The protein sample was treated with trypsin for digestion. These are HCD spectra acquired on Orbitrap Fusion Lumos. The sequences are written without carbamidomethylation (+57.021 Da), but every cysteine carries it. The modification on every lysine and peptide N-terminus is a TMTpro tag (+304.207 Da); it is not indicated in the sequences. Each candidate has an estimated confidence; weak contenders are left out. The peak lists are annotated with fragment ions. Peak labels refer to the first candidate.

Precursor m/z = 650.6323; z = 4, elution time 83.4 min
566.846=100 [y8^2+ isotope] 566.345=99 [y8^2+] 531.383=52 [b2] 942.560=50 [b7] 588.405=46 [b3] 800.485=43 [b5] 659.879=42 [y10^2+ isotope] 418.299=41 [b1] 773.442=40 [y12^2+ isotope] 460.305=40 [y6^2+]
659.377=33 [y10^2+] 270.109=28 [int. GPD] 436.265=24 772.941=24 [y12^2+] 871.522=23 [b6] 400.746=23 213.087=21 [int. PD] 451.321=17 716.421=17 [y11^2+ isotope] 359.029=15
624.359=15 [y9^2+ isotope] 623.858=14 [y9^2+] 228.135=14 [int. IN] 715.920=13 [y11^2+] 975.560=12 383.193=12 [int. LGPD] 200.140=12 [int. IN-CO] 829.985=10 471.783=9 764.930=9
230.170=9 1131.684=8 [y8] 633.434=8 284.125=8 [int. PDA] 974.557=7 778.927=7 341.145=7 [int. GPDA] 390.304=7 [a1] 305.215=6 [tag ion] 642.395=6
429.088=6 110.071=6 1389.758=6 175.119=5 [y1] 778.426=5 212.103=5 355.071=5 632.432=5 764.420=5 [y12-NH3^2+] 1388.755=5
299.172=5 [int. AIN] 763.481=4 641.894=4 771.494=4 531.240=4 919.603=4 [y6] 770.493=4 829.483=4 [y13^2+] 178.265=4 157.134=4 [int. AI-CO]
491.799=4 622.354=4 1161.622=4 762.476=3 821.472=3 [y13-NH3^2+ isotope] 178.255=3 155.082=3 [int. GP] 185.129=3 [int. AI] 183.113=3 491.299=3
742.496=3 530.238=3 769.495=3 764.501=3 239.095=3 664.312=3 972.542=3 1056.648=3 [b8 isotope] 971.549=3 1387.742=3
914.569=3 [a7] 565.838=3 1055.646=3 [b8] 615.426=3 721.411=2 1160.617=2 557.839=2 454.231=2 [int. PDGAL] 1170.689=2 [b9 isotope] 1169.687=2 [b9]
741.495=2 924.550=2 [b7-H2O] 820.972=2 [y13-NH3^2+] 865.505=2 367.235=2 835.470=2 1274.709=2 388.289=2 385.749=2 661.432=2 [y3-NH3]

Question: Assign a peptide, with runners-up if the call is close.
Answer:
1) LLGPDAAINLADPDGALAKR 0.99